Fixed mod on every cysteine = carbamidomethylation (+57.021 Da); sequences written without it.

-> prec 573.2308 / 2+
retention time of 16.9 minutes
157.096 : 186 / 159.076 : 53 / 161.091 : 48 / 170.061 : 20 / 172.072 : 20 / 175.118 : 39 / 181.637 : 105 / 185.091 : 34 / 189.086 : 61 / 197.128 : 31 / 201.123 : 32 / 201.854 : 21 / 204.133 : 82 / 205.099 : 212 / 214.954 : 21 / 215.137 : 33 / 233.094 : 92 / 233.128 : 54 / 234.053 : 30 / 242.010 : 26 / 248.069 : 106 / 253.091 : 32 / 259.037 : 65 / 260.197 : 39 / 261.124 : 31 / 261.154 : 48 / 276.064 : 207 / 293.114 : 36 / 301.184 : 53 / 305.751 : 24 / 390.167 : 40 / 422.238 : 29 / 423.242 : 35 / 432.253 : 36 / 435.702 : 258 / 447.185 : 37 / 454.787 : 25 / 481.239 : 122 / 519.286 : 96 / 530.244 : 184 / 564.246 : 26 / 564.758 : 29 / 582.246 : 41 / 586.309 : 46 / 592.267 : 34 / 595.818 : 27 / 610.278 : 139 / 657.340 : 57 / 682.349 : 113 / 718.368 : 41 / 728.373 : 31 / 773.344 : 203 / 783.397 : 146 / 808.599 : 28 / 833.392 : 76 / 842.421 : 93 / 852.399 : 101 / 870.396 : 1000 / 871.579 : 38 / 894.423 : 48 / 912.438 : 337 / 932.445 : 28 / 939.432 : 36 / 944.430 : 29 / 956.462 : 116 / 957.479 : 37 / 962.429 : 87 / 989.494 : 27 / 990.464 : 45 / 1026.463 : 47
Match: DCPYEGYGGK
Confidence: 0.99
Modified residues: only the fixed ones | Calculated mass: 1144.4495 Da | Mass error: -2.2 ppm | Bonds covered: 6 of 9 | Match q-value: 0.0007 | Protein match: Phosphatidylinositol transfer protein SFH5 (SFH5, P47008) | Position in protein: 252-261 | Organism: Saccharomyces cerevisiae | Stretches of unproven order: D1-C2, G6-Y7, G9-K10
Annotated peaks:
870.396	y8+
435.702	y8++
276.064	b2+
773.344	y7+
610.278	y6+
481.239	y5+
248.069	a2+
204.133	y2+
261.154	y3+
390.167	internal-PYE
447.185	internal-PYEG
592.267	y6-H2O+
Further peaks fit a co-eluting peptide: TMETYSGVTR (2+, m/z 572.77): y1+ 175.118, b2+ 233.094, y4+ 432.253, y5+ 519.286, y6+ 682.349, y7+ 783.397, y8+ 912.438

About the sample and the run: Organism of origin: Saccharomyces cerevisiae. Experimental condition: strain: BY4741; material: isolated vacuoles; genotype: vps35 deletion; time: stationary phase. Proteolytic enzyme: trypsin. Instrument: Orbitrap Eclipse; fragmentation: HCD.